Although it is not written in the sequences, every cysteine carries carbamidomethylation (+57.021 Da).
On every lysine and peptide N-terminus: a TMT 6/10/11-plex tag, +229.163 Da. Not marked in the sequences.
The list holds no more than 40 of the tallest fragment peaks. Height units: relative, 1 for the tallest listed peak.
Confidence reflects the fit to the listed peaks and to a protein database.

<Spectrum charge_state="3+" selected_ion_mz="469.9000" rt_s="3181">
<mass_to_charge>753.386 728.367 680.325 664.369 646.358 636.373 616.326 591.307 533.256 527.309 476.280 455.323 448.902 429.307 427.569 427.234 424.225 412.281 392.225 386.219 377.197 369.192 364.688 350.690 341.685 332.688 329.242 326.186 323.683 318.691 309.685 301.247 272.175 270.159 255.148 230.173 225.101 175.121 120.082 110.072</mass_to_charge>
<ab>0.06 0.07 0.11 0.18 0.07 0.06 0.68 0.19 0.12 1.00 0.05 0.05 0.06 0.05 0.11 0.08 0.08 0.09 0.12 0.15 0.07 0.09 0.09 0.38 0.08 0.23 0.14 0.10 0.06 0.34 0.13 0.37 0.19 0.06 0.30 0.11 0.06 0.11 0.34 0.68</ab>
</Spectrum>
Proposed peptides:
#1 VM(ox)DHFM(ox)NPR 0.99
Theoretical neutral mass: 1406.6638 Da | Mass error: +10.2 ppm | Explained intensity: 70% | Bonds covered: 8 of 8 | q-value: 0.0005 | From protein: FeS cluster assembly scaffold protein NifU (Dhaf_3580, B8FQR0) | Position in protein: 6-14 | Taxon: Desulfitobacterium hafniense | Observed mass: 1406.678 Da
Ion assignments: 175.121 -> y1, 272.175 -> y2, 386.219 -> y3, 533.256 -> y4, 680.325 -> y5, 329.242 -> b1, 476.280 -> b2, 591.307 -> b3, 728.367 -> b4, 364.688 -> b4²⁺, 255.148 -> y2-NH3, 369.192 -> y3-NH3, 616.326 -> y5-CH4SO, 753.386 -> y6-CH4SO, 412.281 -> b2-CH4SO, 527.309 -> b3-CH4SO, 664.369 -> b4-CH4SO, 301.247 -> a1, 110.072 -> H immonium, 120.082 -> F immonium, 230.173 -> intact tag

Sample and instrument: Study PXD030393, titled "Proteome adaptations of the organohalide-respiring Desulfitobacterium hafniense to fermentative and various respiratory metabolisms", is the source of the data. Derived from Desulfitobacterium hafniense DCB-2. Recorded for this sample: strain: DCB-2; material: cells; extract: OFF-Gel peptide fraction; fraction: 09. The proteins had been digested by trypsin. Note that the data were acquired on Orbitrap Fusion Lumos with HCD fragmentation.